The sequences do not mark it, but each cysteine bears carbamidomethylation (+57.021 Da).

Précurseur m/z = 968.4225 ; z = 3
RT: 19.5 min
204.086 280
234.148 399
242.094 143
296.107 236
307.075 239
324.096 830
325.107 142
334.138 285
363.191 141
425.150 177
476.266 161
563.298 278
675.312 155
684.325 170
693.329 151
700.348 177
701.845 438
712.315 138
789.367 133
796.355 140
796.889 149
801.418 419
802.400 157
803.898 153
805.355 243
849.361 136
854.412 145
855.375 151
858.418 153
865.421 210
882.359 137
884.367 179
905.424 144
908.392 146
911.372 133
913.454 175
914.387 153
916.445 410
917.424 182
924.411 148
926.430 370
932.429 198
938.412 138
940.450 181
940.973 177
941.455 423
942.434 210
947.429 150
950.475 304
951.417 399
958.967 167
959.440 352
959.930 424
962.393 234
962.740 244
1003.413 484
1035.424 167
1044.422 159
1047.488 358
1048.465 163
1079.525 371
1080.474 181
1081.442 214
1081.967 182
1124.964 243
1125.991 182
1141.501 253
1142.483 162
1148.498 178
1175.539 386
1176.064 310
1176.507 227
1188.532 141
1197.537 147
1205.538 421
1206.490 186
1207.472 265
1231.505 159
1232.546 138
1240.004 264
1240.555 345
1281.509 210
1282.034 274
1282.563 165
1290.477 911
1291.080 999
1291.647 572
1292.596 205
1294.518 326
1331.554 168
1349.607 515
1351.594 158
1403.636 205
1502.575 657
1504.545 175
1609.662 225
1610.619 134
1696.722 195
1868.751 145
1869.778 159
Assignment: YCTETSGVHGDSPYGSGTMDTHSLESK 99%
PTMs: only the fixed ones | Elemental formula: C119H179N33O48S2 | Monoisotopic mass: 2902.2022 Da | Precursor error: +15.0 ppm | Matched intensity: 32% | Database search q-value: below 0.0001 | Protein match: Supervillin (SVIL, O95425) | Protein positions: 75-101 | Species: Homo sapiens | Precursor neutral mass: 2902.246 Da
Peak identities: 234.15 [y2], 363.19 [y3], 476.27 [y4], 563.30 [y5], 801.42 [y7], 916.45 [y8], 1047.49 [y9], 1205.54 [y11], 1292.60 [y12], 1349.61 [y13], 675.31 [y13^2], 805.36 [y15^2], 1696.72 [y16], 1003.41 [y19^2], 1175.54 [y23^2], 324.10 [b2], 425.15 [b3], 1035.42 [b9], 1207.47 [b11], 1294.52 [b12], 1188.53 [y11-NH3], 796.36 [y15-H2O^2], 1231.51 [y24-NH3^2], 1282.03 [y25-NH3^2], 296.11 [a2], 962.39 [parent-H2O^3], 962.74 [parent-NH3^3]

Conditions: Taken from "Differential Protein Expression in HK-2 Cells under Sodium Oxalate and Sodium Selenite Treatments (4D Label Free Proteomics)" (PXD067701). The sample was sourced from Homo sapiens. Conditions of this sample: strain: HK-2; material: cells. Digestion enzyme: trypsin. Acquisition details: instrument Q Exactive, fragmentation HCD.